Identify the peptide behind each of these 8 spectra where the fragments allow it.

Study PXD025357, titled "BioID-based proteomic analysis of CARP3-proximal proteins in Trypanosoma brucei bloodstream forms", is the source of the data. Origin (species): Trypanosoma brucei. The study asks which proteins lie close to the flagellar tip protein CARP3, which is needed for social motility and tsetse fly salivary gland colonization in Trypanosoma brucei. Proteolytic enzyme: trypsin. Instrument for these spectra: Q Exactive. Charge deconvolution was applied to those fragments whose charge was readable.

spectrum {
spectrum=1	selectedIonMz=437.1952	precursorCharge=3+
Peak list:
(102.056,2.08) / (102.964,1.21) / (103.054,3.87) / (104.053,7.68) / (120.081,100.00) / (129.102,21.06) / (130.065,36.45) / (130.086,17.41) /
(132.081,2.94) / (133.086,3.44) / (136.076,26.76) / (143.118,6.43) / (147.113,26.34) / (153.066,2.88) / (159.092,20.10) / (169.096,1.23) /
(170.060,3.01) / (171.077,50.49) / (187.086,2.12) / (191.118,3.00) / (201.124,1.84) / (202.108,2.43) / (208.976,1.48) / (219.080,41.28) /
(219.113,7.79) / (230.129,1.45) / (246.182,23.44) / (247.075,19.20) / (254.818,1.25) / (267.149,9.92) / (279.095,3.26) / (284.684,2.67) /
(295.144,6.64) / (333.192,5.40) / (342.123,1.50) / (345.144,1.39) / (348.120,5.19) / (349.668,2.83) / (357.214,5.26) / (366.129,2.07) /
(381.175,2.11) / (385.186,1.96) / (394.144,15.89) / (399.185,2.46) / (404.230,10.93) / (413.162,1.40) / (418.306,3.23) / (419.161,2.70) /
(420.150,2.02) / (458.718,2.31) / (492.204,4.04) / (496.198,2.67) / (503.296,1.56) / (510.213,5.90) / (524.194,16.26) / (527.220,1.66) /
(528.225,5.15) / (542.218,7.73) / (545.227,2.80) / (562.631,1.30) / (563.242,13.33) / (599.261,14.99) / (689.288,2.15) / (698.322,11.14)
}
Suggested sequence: DMFFAVAEEVK with an aluminium ion in place of three protons (+23.958 Da); the site is not settled, probability 0.90
From protein: Acetyl-CoA carboxylase, putative (Tb08.10K10.720, Q57YR7)
Position in protein: 239-249
Fragment annotation: 102.056 (Imm-E), 104.053 (Imm-M), 120.081 (Imm-F), 129.102 (y1-18), 130.086 (y1-17), 147.113 (y1), 191.118 (internal FA-28), 219.080 (a2), 219.113 (internal FA), 246.182 (y2), 247.075 (b2), 267.149 (internal FF-28), 295.144 (internal FF), 349.668 (y6(2+)), 381.175 (y3-18), 385.186 (y7(2+)), 394.144 (b3), 399.185 (y3), 458.718 (y8(2+)), 510.213 (y4-18), 528.225 (y4), 599.261 (y5), 698.322 (y6)

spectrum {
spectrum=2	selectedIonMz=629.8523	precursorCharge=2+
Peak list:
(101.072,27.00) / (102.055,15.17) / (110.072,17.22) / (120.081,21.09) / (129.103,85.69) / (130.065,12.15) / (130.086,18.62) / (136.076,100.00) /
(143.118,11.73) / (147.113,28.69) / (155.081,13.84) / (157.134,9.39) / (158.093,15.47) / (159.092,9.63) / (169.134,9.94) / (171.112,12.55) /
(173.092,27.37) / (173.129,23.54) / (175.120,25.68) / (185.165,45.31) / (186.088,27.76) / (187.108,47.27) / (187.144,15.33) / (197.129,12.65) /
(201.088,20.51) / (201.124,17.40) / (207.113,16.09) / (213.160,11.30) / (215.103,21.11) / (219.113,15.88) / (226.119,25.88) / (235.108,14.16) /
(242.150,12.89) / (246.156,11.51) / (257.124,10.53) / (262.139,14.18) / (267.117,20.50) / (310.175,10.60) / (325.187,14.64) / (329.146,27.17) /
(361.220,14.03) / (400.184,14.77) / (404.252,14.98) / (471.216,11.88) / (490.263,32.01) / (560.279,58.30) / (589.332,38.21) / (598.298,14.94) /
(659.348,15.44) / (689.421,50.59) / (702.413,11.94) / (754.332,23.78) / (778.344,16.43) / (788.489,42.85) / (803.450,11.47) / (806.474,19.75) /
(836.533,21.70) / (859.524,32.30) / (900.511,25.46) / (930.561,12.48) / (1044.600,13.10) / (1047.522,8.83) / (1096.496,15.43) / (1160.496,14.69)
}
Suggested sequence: DVNAAVATIK(+27.99)TK, probability 0.65; DVNAAVATIKT(+27.99)K, probability 0.20
The peaks do not settle the modification site.
From protein: Tubulin alpha chain (TB927.1.2340, Q4GYY5)
Position in protein: 327-338
Fragment annotation for the leading candidate: 129.103 (y1-18), 130.086 (y1-17), 147.113 (y1), 187.108 (a2), 215.103 (b2), 242.150 (internal AAV), 257.124 (internal NAA), 329.146 (b3), 400.184 (b4), 404.252 (y3), 471.216 (b5), 689.421 (y6), 788.489 (y7), 859.524 (y8), 930.561 (y9), 1044.600 (y10)

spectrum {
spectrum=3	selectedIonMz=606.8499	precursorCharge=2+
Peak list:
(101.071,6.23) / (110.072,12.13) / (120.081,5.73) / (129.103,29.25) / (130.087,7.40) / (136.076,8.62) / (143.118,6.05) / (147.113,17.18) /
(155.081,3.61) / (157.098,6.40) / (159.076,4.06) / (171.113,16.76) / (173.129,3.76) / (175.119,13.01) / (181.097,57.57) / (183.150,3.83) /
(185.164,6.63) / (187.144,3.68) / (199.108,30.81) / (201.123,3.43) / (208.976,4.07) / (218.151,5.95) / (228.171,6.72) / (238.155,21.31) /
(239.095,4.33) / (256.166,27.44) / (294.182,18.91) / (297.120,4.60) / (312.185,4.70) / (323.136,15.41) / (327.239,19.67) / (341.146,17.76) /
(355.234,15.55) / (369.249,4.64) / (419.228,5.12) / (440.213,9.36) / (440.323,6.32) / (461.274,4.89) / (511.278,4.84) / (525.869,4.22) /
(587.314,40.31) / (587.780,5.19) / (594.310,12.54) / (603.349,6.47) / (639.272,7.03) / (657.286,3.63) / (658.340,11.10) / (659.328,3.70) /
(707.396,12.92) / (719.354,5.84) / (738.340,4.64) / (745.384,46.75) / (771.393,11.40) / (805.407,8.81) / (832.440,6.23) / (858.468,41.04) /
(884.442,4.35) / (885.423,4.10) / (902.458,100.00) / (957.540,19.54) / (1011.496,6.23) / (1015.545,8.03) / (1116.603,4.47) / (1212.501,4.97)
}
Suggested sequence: K(+27.99)VVISAPASGGAK, probability 0.75; (+27.99)-KVVISAPASGGAK, probability 0.15
The peaks do not settle the modification site.
Fragment annotation for the leading candidate: 129.103 (a1), 130.087 (y1-17), 147.113 (y1), 201.123 (y2-17), 218.151 (y2), 228.171 (a2), 238.155 (b2-18), 256.166 (b2), 327.239 (a3), 355.234 (b3), 419.228 (y5), 587.314 (y7), 745.384 (y9), 858.468 (y10), 957.540 (y11)

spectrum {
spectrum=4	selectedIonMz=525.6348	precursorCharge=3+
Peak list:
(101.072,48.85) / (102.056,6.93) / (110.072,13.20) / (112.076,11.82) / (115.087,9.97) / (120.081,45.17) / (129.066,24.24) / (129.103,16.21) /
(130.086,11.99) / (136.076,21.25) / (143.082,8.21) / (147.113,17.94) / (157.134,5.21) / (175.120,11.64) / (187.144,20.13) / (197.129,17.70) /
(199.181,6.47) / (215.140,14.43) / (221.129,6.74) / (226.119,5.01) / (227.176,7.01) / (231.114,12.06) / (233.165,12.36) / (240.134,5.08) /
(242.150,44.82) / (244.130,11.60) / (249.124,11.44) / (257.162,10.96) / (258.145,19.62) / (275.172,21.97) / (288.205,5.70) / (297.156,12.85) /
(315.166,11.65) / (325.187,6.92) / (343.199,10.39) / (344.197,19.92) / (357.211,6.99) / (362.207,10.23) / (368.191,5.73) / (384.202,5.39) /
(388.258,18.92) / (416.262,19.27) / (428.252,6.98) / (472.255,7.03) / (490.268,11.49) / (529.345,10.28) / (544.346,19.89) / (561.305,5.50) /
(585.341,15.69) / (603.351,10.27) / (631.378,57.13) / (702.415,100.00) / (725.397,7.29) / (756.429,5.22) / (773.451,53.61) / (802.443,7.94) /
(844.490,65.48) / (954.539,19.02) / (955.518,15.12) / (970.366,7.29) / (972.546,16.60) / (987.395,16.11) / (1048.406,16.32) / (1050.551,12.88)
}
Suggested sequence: GALFTLQAAASK(+27.99)IQK, probability 0.90
From protein: Variant surface glycoprotein MITAT 1.2 (P26332)
Position in protein: 53-67
Fragment annotation: 101.072 (a2), 115.087 (internal AA-28), 120.081 (Imm-F), 129.066 (b2), 129.103 (y1-18), 130.086 (y1-17), 143.082 (internal AA), 147.113 (y1), 187.144 (internal TL-28), 197.129 (internal TL-18), 215.140 (internal TL), 221.129 (internal FT-28), 226.119 (internal SK(+27.99)-18), 231.114 (internal FT-18), 242.150 (b3), 244.130 (internal SK(+27.99)), 249.124 (internal FT), 257.162 (y2-18), 258.145 (y2-17), 275.172 (y2), 297.156 (internal ASK(+27.99)-18), 315.166 (internal ASK(+27.99)), 343.199 (y6-17(2+)), 344.197 (internal LFT-18), 357.211 (internal SK(+27.99)I), 362.207 (internal LFT), 388.258 (y3), 428.252 (internal ASK(+27.99)I), 472.255 (b5-18), 490.268 (b5), 544.346 (y4), 585.341 (b6-18), 603.351 (b6), 631.378 (y5), 702.415 (y6), 756.429 (y7-17), 773.451 (y7), 802.443 (b8), 844.490 (y8), 954.539 (y9-18), 955.518 (y9-17), 972.546 (y9)

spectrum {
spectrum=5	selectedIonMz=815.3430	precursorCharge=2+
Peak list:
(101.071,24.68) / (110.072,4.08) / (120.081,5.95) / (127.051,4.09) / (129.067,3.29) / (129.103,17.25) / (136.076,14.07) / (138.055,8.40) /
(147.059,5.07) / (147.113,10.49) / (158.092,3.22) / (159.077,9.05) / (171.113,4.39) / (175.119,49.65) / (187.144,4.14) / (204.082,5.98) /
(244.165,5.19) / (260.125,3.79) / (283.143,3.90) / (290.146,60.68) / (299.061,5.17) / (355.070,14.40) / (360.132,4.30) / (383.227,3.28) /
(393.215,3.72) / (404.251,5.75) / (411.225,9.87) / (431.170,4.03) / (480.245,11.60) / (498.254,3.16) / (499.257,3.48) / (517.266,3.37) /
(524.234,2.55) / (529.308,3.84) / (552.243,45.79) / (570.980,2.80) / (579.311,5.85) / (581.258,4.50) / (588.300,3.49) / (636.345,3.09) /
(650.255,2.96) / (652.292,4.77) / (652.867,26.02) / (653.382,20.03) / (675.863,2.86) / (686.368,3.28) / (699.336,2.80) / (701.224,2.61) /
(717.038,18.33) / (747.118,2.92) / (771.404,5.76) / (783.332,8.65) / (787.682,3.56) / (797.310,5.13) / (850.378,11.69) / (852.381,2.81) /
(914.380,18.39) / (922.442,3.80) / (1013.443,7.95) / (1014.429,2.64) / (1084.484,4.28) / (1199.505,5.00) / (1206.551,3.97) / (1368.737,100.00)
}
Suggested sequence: GC(+71.04)QADAVMMAGTM(+15.99)EK, probability 0.40; something else, probability 0.60
Fragment annotation: 101.071 (Imm-Q), 129.103 (y1-18), 147.113 (y1), 204.082 (a2), 360.132 (b3), 431.170 (b4), 524.234 (y4), 581.258 (y5), 588.300 (y6-64), 652.292 (y6), 783.332 (y7), 850.378 (y8-64), 914.380 (y8), 1013.443 (y9), 1084.484 (y10), 1199.505 (y11), 1206.551 (y12-64)

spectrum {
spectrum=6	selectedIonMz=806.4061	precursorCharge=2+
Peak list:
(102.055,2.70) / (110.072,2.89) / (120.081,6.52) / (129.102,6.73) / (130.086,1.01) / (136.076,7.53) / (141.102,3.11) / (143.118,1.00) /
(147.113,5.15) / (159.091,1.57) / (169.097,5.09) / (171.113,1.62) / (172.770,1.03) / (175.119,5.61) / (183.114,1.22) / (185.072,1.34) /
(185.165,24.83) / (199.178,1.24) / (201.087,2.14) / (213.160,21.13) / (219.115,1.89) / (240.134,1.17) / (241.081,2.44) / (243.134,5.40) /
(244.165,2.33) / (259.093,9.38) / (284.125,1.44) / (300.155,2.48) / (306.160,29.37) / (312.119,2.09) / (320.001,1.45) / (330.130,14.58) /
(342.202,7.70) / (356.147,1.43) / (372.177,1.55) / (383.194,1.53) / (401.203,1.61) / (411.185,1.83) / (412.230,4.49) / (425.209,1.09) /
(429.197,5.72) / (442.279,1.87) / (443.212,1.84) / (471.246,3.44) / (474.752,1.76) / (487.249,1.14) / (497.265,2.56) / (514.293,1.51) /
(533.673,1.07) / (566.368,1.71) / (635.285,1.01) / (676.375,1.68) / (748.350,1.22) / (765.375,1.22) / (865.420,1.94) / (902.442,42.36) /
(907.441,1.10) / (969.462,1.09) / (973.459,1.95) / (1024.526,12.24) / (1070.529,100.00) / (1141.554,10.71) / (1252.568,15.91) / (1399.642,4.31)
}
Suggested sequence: VIEEAPAPGLS(+27.99)VDMR, probability 0.85; something else, probability 0.15
From protein: 3-methylcrotonyl-CoA carboxylase, putative (Tb08.10K10.840, Q57YQ4)
Position in protein: 248-262
Fragment annotation: 102.055 (Imm-E), 141.102 (internal AP-28), 143.118 (internal GL-28), 169.097 (internal AP), 171.113 (internal GL), 175.119 (y1), 185.165 (a2), 201.087 (internal EA), 213.160 (b2), 240.134 (internal APA), 241.081 (internal EE-18), 243.134 (internal IE), 259.093 (internal EE), 306.160 (y2), 312.119 (internal EEA-18), 330.130 (internal EEA), 342.202 (b3), 372.177 (internal IEE), 383.194 (internal PGLS(+27.99)), 443.212 (y8-17(2+)), 471.246 (b4), 487.249 (y9(2+)), 635.285 (y5), 748.350 (y14-17(2+)), 902.442 (y8), 1070.529 (y10), 1141.554 (y11), 1399.642 (y13)

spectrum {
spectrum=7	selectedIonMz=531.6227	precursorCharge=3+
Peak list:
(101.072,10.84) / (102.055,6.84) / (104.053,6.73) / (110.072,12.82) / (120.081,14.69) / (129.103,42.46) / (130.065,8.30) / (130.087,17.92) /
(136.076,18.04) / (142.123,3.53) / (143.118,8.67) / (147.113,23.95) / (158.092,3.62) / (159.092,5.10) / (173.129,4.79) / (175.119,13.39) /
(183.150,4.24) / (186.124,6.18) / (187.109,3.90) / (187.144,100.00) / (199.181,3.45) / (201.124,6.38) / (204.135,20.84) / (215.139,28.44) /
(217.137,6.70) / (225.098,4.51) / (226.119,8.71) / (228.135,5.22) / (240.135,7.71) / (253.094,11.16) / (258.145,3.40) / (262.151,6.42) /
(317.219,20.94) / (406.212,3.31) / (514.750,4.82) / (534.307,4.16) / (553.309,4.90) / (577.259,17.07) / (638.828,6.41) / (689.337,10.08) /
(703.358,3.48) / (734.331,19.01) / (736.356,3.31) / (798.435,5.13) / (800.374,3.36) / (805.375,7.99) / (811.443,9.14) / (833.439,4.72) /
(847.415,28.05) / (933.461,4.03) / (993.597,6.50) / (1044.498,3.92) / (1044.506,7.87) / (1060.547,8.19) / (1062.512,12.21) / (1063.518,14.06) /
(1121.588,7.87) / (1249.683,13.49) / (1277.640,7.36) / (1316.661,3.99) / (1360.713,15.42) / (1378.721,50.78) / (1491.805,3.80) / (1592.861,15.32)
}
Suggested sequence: TIEKFE(+14.02)KEAADIGK, probability 0.50; TIEKFEK(+14.02)EAADIGK, probability 0.30; TIEKFEKE(+14.02)AADIGK, probability 0.05; something else, probability 0.15
The peaks do not settle the modification site.
From protein: Elongation factor 1-alpha 1 (TEF1, P86934)
Position in protein: 38-51
Fragment annotation for the leading candidate: 102.055 (Imm-E), 120.081 (Imm-F), 129.103 (y1-18), 130.087 (y1-17), 147.113 (y1), 186.124 (y2-18), 187.109 (y2-17), 187.144 (a2), 204.135 (y2), 215.139 (b2), 240.135 (internal EK-18), 258.145 (internal EK), 317.219 (y3), 638.828 (b11(2+)), 703.358 (y7), 1121.588 (y10), 1249.683 (y11), 1360.713 (y12-18), 1378.721 (y12), 1491.805 (y13), 1592.861 (p)

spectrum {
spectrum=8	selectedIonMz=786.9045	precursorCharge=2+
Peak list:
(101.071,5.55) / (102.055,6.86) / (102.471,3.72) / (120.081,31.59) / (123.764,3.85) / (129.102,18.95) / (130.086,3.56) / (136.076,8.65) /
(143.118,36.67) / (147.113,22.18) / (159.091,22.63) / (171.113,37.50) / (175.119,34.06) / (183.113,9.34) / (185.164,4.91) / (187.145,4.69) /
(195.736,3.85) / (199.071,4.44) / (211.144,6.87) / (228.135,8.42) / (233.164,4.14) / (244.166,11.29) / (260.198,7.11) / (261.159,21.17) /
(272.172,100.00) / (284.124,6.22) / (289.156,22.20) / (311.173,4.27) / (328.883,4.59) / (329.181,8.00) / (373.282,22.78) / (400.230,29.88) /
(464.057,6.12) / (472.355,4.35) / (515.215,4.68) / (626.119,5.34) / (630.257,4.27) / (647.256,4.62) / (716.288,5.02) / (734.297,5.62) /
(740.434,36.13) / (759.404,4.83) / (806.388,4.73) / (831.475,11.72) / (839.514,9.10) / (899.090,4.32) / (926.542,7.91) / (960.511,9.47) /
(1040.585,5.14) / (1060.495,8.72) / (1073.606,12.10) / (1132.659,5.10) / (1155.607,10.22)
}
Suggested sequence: (+27.99)-FIEDNSVNLLQPR, probability 0.80; something else, probability 0.20
Fragment annotation: 101.071 (Imm-Q), 102.055 (Imm-E), 120.081 (Imm-F), 175.119 (y1), 228.135 (internal NL), 261.159 (a2), 272.172 (y2), 289.156 (b2), 400.230 (y3), 515.215 (b4-18), 716.288 (b6-18), 734.297 (b6), 740.434 (y6), 839.514 (y7), 926.542 (y8), 1040.585 (y9), 1060.495 (b9), 1155.607 (y10)